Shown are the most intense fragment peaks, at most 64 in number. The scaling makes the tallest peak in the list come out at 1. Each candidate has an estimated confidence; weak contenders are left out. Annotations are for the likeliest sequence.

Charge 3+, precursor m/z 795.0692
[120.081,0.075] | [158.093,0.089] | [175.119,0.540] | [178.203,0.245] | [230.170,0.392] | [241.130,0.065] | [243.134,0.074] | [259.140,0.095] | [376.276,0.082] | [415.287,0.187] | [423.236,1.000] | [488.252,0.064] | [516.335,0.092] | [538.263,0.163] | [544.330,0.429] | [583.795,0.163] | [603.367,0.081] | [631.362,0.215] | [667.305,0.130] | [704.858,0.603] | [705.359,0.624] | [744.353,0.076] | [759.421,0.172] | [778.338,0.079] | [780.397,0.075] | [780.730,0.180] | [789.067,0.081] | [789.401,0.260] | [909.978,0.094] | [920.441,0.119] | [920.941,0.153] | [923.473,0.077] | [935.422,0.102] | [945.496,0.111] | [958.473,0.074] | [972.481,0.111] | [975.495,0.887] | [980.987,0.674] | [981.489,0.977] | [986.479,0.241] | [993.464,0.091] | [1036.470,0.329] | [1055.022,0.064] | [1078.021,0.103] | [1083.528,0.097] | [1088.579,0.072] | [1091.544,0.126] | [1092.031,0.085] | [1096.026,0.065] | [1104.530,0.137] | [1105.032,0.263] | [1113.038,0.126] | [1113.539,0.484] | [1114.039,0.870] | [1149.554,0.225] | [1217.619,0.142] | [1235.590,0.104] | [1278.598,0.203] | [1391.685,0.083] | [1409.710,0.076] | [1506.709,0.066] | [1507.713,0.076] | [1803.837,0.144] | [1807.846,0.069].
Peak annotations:
mz,ion
120.08,imm(F)
158.09,y1-NH3
175.12,y1
230.17,intact tag
243.13,internal-IE
259.14,y2-NH3
415.29,b2
423.24,y3
488.25,b7²⁺
516.34,a3
538.26,y4
544.33,b3
583.80,y9²⁺
603.37,a4
631.36,b4
667.31,y5
704.86,y11²⁺
705.36,y11²⁺ iso1
759.42,b5
778.34,y6-H2O
789.07,parent-H2O³⁺
789.40,parent-NH3³⁺
920.44,y15²⁺
920.94,y15²⁺ iso1
923.47,b14²⁺
935.42,y7-NH3
958.47,b7-NH3
972.48,b15-NH3²⁺
975.50,b7
980.99,b15²⁺
981.49,b15²⁺ iso1
1036.47,y8-NH3
1088.58,b8
1149.55,y9-NH3
1217.62,b9
1278.60,y10-NH3
1391.69,y11-NH3
1506.71,y12-NH3
1507.71,y12-NH3 iso1
Hits:
1) [TMT6plex]-KGESQTDIEITREEDFTR [secure]
Modified residues: a TMT 6/10/11-plex tag on the N-terminus; Theoretical neutral mass: 2382.1866 Da; Mass error: -0.3 ppm; Intensity explained: 71%; From protein: T-complex protein 1 subunit gamma (Cct3, P80318); Residues: 249-266; Species: Mus musculus; Order not shown by the fragments: K1-G2, T6-D7, I10-E13, F16-T17

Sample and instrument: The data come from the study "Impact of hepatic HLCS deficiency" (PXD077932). Source organism: Mus musculus. Experimental condition: run type: fraction series; material: liver; genotype: Hlcs floxed; time: 24 h fasted; tmt mix: eGFP-injected control and iCre-injected Hlcs liver knockout; fraction: 1. Enzyme: trypsin. The instrument was Orbitrap Fusion Lumos, and the fragmentation method was HCD.